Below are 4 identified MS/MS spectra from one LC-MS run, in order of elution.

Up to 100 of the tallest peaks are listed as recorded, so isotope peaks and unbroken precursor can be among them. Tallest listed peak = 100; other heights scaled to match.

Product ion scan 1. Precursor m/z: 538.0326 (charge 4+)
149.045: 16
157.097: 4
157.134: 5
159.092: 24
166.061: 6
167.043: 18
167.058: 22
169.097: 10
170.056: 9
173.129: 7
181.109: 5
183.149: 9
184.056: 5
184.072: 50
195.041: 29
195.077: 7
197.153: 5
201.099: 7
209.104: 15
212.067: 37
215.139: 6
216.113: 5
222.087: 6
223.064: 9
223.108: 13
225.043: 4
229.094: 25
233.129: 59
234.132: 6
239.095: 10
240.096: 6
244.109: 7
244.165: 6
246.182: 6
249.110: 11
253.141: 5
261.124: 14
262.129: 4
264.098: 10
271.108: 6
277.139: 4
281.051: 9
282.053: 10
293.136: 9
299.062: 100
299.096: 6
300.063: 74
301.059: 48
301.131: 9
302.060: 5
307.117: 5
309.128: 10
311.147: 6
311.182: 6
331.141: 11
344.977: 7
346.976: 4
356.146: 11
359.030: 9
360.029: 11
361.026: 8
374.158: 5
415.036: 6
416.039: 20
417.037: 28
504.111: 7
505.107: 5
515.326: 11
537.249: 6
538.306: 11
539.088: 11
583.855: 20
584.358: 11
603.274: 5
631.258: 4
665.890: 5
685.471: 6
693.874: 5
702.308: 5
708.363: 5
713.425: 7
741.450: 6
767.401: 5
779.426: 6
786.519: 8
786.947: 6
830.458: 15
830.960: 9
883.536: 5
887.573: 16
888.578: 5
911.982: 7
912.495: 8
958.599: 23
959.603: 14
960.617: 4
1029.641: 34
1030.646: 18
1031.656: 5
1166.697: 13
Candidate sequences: {"NNPYSGWYHAATTVRLAVK as its M+1 isotope": "almost certain"}
Theoretical neutral mass: 2147.0912 Da; Explained intensity: 26%; Protein: Uncharacterized protein (NITMOv2_4476, A0A0K2GIT2); Residues the ladder does not order: G6-Y8, V14-A17, V18-K19
Peak identities:
y2: 246.182
y6: 685.471
y7: 786.519
y8: 887.573
y9: 958.599
y10: 1029.641
y10²⁺: 515.326
y11: 1166.697
y11²⁺: 583.855
y14²⁺: 786.947
y15²⁺: 830.458
y16²⁺: 911.982
b2: 229.094
b2-NH3: 212.067
a2: 201.099
internal SGW: 331.141
immonium W: 159.092
y11²⁺ 13C: 584.358
y15²⁺ 13C: 830.960
y8 13C: 888.578
y9 13C: 959.603
y10 13C: 1030.646
y10 13C2: 1031.656

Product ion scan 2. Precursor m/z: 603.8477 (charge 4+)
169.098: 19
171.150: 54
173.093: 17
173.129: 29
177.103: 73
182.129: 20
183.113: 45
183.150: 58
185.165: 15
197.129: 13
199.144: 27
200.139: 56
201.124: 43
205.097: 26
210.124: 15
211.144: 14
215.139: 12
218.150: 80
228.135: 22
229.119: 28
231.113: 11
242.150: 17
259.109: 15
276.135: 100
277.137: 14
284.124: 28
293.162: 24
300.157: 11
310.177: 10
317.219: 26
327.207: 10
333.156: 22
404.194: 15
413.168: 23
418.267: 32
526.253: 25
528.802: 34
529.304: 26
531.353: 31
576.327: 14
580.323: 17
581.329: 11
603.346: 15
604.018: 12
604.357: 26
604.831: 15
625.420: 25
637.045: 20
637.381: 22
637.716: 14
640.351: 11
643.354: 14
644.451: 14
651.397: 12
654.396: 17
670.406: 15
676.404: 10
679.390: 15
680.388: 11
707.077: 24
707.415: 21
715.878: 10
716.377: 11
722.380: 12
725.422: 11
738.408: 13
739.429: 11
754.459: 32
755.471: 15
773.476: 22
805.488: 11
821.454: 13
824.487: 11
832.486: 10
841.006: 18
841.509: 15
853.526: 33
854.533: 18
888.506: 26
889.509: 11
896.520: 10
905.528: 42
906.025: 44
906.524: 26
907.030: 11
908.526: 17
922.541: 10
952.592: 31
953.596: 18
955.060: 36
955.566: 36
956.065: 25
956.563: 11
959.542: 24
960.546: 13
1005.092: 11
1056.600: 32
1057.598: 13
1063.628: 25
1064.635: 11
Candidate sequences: {"AGFQVVEAVRLGKPADEILTVAK as its M+1 isotope": "almost certain"}
Theoretical neutral mass: 2410.3584 Da; Explained intensity: 47%; Protein: Putative Universal stress protein UspA (NITMOv2_3819, A0A0K2GH77); Residues the ladder does not order: A1-F3, V9-K13, E17-I18, A22-K23
Peak identities:
y2: 218.150
y3: 317.219
y4: 418.267
y5: 531.353
y7: 773.476
y8: 888.506
y9: 959.542
y10: 1056.600
y10²⁺: 528.802
y15²⁺: 805.488
y16²⁺: 841.006
y17²⁺: 905.528
y18²⁺: 955.060
y18³⁺: 637.045
b3: 276.135
b4: 404.194
y2-H2O: 200.139
y2-NH3: 201.124
y16-NH3²⁺: 832.486
y17-H2O²⁺: 896.520
internal PAD: 284.124
internal VEA: 300.157
internal GFQ: 333.156
internal PADE: 413.168
internal PADEI: 526.253
b3 13C: 277.137
y10²⁺ 13C: 529.304
y18³⁺ 13C: 637.381
y18³⁺ 13C2: 637.716
y16²⁺ 13C: 841.509
y8 13C: 889.509
y17²⁺ 13C: 906.025
y17²⁺ 13C2: 906.524
y17²⁺ 13C3: 907.030
y18²⁺ 13C: 955.566
y18²⁺ 13C2: 956.065
y18²⁺ 13C3: 956.563
y9 13C: 960.546
y10 13C: 1057.598

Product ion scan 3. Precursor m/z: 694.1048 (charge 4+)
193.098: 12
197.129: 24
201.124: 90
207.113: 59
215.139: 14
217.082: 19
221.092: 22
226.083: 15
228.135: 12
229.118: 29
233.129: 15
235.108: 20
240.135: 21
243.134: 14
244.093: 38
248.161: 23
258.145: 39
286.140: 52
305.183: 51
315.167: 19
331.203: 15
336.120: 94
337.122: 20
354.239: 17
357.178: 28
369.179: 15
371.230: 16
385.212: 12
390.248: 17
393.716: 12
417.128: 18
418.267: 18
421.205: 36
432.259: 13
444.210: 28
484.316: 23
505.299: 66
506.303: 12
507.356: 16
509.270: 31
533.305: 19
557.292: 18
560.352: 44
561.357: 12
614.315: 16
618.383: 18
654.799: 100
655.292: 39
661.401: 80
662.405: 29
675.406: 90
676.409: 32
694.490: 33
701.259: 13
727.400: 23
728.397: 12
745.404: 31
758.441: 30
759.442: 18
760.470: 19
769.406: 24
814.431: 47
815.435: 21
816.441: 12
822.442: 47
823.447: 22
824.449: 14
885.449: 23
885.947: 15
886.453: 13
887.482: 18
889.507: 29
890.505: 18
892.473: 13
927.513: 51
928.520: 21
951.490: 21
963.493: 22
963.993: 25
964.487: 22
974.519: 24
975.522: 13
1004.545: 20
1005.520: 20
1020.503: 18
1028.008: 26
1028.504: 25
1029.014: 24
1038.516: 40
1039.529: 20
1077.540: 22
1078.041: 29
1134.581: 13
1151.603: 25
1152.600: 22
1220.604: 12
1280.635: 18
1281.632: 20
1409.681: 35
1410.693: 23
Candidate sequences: {"VAYGDIVEGVTMKEEFDEVTGLSRK as its M+1 isotope": "almost certain"}
Theoretical neutral mass: 2771.3688 Da; Explained intensity: 26%; Protein: DNA-directed RNA polymerase subunit beta' (rpoC, A0A0K2G9J9); Residues the ladder does not order: V1-I6, G9-V10, T11-M12, G21-L22, S23-K25
Peak identities:
y3: 390.248
y5: 560.352
y6: 661.401
y6²⁺: 331.203
y7: 760.470
y8: 889.507
y9: 1004.545
y10: 1151.603
y11: 1280.635
y12: 1409.681
y13²⁺: 769.406
y15²⁺: 885.449
y17²⁺: 963.493
y18²⁺: 1028.008
y19²⁺: 1077.540
y10-NH3: 1134.581
y5 13C: 561.357
y6 13C: 662.405
y15²⁺ 13C: 885.947
y15²⁺ 13C2: 886.453
y8 13C: 890.505
y17²⁺ 13C: 963.993
y17²⁺ 13C2: 964.487
y18²⁺ 13C: 1028.504
y18²⁺ 13C2: 1029.014
y19²⁺ 13C: 1078.041
y10 13C: 1152.600
y11 13C: 1281.632
y12 13C: 1410.693

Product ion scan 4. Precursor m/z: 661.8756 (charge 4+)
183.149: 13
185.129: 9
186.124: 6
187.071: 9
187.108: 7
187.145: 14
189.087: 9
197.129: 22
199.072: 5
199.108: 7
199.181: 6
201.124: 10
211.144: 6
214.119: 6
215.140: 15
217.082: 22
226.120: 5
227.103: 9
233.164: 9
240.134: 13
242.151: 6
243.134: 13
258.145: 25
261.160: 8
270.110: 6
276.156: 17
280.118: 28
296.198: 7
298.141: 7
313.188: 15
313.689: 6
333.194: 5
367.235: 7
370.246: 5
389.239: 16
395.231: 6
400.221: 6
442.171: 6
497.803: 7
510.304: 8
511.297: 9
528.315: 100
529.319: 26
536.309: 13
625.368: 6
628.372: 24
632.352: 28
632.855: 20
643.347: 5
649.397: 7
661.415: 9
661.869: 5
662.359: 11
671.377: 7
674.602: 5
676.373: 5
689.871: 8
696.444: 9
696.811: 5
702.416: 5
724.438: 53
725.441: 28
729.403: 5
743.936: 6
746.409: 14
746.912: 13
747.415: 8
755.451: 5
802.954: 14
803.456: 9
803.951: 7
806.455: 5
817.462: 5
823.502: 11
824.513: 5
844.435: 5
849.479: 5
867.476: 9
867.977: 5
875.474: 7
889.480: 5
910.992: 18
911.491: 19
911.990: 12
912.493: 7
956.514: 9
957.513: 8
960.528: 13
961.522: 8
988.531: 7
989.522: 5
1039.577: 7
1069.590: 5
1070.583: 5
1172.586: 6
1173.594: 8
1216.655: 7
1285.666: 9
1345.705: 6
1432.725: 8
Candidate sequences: {"KQTGLPVVSEILDTRDIELFLEK as its M+1 isotope": "almost certain"}
Theoretical neutral mass: 2642.4531 Da; Explained intensity: 67%; Protein: Phospho-2-dehydro-3-deoxyheptonate aldolase (aroF, A0A0K2G860); Residues the ladder does not order: K1-L5, T14-E18, E22-K23
Peak identities:
y2: 276.156
y3: 389.239
y4: 536.309
y5: 649.397
y10²⁺: 632.352
y11²⁺: 689.871
y12²⁺: 746.409
y13²⁺: 802.954
y14²⁺: 867.476
y15²⁺: 910.992
y16²⁺: 960.528
b5: 528.315
b6: 625.368
b6²⁺: 313.188
b7: 724.438
b8: 823.502
b10: 1039.577
y2-H2O: 258.145
y8-H2O: 988.531
y8-NH3: 989.522
b2-NH3: 240.134
b5-H2O: 510.304
b5-NH3: 511.297
a7: 696.444
internal LP-CO: 183.149
internal VS: 187.108
internal SE-CO: 189.087
internal PV: 197.129
internal SE-H2O: 199.072
internal LP: 211.144
internal EI-CO: 215.140
internal SE: 217.082
internal LF-CO: 233.164
internal EI: 243.134
internal LF: 261.160
internal PVV: 296.198
internal GLPV: 367.235
internal QTGL: 400.221
b6²⁺ 13C: 313.689
b5 13C: 529.319
y10²⁺ 13C: 632.855
b7 13C: 725.441
y12²⁺ 13C: 746.912
y12²⁺ 13C2: 747.415
y13²⁺ 13C: 803.456
y13²⁺ 13C2: 803.951
b8 13C: 824.513
y14²⁺ 13C: 867.977
y15²⁺ 13C: 911.491
y15²⁺ 13C2: 911.990
y15²⁺ 13C3: 912.493

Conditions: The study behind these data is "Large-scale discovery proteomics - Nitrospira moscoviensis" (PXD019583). The sample was sourced from Nitrospira moscoviensis. Digestion was done with trypsin. The data come from Q Exactive.